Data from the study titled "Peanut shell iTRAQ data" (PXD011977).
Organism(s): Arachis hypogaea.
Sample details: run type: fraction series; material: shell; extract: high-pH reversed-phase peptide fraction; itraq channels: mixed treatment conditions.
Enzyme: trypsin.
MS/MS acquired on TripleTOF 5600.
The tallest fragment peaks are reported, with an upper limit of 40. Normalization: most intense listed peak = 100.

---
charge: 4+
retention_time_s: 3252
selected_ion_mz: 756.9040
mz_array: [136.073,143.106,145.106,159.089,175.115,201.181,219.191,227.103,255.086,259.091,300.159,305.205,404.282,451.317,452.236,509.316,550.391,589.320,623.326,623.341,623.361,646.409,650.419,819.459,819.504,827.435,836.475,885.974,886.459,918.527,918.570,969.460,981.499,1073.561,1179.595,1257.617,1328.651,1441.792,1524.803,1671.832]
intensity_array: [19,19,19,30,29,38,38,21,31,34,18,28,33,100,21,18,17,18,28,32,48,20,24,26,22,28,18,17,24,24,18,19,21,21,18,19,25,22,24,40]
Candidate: none found
Measured neutral mass: 3023.587 Da